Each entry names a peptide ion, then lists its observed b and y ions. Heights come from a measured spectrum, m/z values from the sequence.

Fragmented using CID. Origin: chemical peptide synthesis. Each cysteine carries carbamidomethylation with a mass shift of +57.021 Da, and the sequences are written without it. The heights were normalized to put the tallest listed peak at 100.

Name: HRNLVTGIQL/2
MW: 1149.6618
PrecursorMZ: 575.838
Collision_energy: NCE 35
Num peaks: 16
260.160 6 y2+
294.167 2 b2+
373.245 2 y3+
389.720 4 b7++
408.210 1 b3+
430.266 1 y4+
446.262 17 b8++
510.291 100 b9++
521.294 4 b4+
531.314 15 y5+
620.363 17 b5+
630.382 2 y6+
721.410 5 b6+
778.432 4 b7+
891.516 24 b8+
1019.574 3 b9+

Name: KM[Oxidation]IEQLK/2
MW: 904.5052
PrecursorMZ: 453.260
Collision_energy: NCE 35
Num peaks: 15
147.113 39 y1+
259.153 2 y4++
260.197 22 y2+
276.138 8 b2+
315.695 11 y5++
323.665 10 b5++
380.207 4 b6++
388.255 4 y3+
389.222 12 b3+
517.298 5 y4+
518.264 4 b4+
630.382 44 y5+
646.323 35 b5+
759.407 100 b6+
777.417 20 y6+

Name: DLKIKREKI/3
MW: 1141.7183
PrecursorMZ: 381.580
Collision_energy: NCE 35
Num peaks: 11
132.102 2 y1+
229.118 4 b2+
260.197 2 y2+
299.700 7 b5++
337.221 20 y5++
357.213 7 b3+
393.763 20 y6++
442.272 4 b7++
457.811 100 y7++
506.319 44 b8++
514.353 51 y8++

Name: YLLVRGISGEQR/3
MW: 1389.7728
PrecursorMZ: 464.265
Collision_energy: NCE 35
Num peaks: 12
277.155 13 b2+
288.640 1 y5++
303.178 1 y2+
390.239 2 b3+
408.261 2 b7++
451.744 3 y8++
489.242 2 y4+
501.278 9 y9++
557.820 100 y10++
576.274 5 y5+
614.362 5 y11++
702.430 1 b6+

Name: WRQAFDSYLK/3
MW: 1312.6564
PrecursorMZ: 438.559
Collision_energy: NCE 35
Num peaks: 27
130.602 2 y2++
147.113 4 y1+
236.127 3 b3++
255.650 2 y4++
260.197 5 y2+
271.645 20 b4++
313.163 7 y5++
343.188 4 b2+
345.180 32 b5++
386.697 21 y6++
402.693 39 b6++
422.216 3 y7++
423.260 27 y3+
446.209 2 b7++
471.246 10 b3+
486.245 2 y8++
510.292 47 y4+
527.741 4 b8++
542.283 30 b4+
564.296 39 y9++
584.283 5 b9++
625.319 100 y5+
689.352 7 b5+
772.388 19 y6+
804.379 2 b6+
843.425 2 y7+
1054.474 1 b8+

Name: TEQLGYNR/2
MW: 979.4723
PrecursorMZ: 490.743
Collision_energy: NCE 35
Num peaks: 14
175.119 3 y1+
231.098 31 b2+
289.162 13 y2+
359.156 31 b3+
375.698 33 y6++
440.220 3 y7++
452.225 19 y3+
472.240 44 b4+
509.247 100 y4+
529.262 7 b5+
622.331 56 y5+
692.325 6 b6+
750.389 83 y6+
806.368 3 b7+

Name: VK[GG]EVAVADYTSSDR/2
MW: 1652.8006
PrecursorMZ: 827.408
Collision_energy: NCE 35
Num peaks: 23
342.214 10 b2+
377.178 2 y3+
464.210 10 y4+
471.256 25 b3+
542.749 6 y10++
565.258 13 y5+
570.325 27 b4+
641.362 29 b5+
728.321 31 y6+
740.430 50 b6+
777.873 16 y13++
811.467 17 b7+
843.348 34 y7+
914.385 100 y8+
926.494 13 b8+
1013.453 51 y9+
1084.491 74 y10+
1089.557 8 b9+
1183.559 40 y11+
1190.605 6 b10+
1277.637 2 b11+
1312.602 58 y12+
1479.696 3 b13+

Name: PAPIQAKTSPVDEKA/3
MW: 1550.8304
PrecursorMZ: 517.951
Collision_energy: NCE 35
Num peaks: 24
169.097 9 b2+
218.150 2 y2+
329.674 26 y6++
347.193 28 y3+
373.190 4 y7++
447.756 15 b9++
462.219 52 y4+
487.761 4 y9++
496.282 7 b10++
545.816 4 b11++
561.288 4 y5+
578.330 15 b6+
587.309 9 y11++
603.330 52 b12++
643.851 4 y12++
658.341 26 y6+
667.851 9 b13++
692.378 100 y13++
706.425 9 b7+
727.896 11 y14++
731.899 22 b14++
745.373 7 y7+
846.420 7 y8+
894.504 4 b9+

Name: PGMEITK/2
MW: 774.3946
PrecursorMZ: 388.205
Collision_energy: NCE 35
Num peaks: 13
147.113 15 y1+
155.081 16 b2+
248.160 14 y2+
286.122 7 b3+
311.167 1 y5++
339.678 1 y6++
361.245 20 y3+
415.165 20 b4+
490.287 12 y4+
528.249 12 b5+
621.328 41 y5+
629.296 10 b6+
678.349 100 y6+

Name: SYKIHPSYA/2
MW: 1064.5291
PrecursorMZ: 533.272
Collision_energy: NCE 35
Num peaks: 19
246.644 2 b4++
251.103 8 b2+
253.118 22 y2+
340.150 5 y3+
344.177 5 y6++
363.700 7 b6++
379.198 5 b3+
407.216 13 b7++
408.224 10 y7++
437.203 100 y4+
488.748 37 b8++
489.756 25 y8++
492.282 18 b4+
574.262 7 y5+
629.341 85 b5+
687.346 8 y6+
726.393 3 b6+
813.425 10 b7+
815.441 18 y7+

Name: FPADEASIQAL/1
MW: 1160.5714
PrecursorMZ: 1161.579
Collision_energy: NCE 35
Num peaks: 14
431.193 17 b4+
444.282 2 y4+
531.314 1 y5+
560.235 15 b5+
602.351 3 y6+
631.272 37 b6+
718.304 19 b7+
731.393 8 y7+
831.388 70 b8+
846.420 6 y8+
917.457 7 y9+
959.447 84 b9+
1014.510 6 y10+
1030.484 100 b10+

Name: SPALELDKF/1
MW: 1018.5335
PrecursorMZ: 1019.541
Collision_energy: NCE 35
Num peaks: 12
294.181 2 y2+
369.213 7 b4+
409.208 4 y3+
498.256 34 b5+
522.292 9 y4+
611.340 38 b6+
651.335 10 y5+
726.367 100 b7+
764.419 24 y6+
835.456 21 y7+
854.462 51 b8+
932.509 2 y8+

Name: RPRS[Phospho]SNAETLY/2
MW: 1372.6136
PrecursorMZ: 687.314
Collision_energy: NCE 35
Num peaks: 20
254.161 40 b2+
295.165 4 y2+
389.671 2 b6++
396.213 3 y3+
410.262 5 b3+
425.190 6 b7++
489.711 29 b8++
525.255 10 y4+
540.235 52 b9++
560.737 6 y9++
577.261 3 b4+
596.777 100 b10++
664.293 15 b5+
778.336 6 b6+
797.368 2 y7+
849.373 16 b7+
964.366 12 y8+
978.415 20 b8+
1120.467 36 y9+
1217.520 2 y10+